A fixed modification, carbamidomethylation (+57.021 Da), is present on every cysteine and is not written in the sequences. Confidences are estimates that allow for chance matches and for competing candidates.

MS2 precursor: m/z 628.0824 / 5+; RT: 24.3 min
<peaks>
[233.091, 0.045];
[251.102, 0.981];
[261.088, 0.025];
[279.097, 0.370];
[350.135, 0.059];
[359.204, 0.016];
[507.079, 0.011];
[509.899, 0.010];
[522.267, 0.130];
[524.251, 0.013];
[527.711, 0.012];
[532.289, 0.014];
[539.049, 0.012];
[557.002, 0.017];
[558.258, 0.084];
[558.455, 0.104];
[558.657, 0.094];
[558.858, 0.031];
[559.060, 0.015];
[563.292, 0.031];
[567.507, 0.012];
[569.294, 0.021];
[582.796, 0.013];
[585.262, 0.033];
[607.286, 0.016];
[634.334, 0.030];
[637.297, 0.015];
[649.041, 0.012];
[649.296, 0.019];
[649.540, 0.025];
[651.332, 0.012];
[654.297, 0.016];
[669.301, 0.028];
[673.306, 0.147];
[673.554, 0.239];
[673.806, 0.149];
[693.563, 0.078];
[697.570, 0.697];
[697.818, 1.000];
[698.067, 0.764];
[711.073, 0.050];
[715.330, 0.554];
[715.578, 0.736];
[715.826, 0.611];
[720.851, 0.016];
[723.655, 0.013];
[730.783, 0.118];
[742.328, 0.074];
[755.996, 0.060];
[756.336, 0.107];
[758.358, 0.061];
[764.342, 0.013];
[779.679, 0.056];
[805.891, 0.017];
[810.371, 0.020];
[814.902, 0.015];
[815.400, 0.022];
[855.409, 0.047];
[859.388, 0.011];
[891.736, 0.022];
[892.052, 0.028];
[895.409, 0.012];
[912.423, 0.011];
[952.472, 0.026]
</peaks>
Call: DYAPPPRDYTYRDYGHSSSRDDYPSR
Match probability: 0.90
Not ruled out: nothing close
Theoretical neutral mass: 3135.3707 Da | Precursor mass error: +1.6 ppm | Share of listed intensity explained: 25% | Bond coverage: 7 of 25 | Order not shown by the fragments: D1-Y2, P4-D8, Y9-H16, S17-D21, P24-R26
Identified fragments: a2 = 251.102, b2-H2O = 261.088, b2 = 279.097, b3 = 350.135, y3 = 359.204, y4 = 522.267, y23⁵⁺ = 558.258, y23⁵⁺+i = 558.455, y23⁵⁺+2i = 558.657, y23⁵⁺+3i = 558.858, int PPPRD = 563.292, y10²⁺ = 585.262, y5 = 637.297, y18³⁺ = 742.328, b8 = 912.423

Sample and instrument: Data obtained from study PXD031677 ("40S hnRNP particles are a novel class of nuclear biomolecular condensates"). The biological source of the sample is Homo sapiens. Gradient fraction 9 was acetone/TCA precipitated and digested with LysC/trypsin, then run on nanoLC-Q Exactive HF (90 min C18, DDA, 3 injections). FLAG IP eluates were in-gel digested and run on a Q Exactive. Enzyme used for proteolysis: trypsin.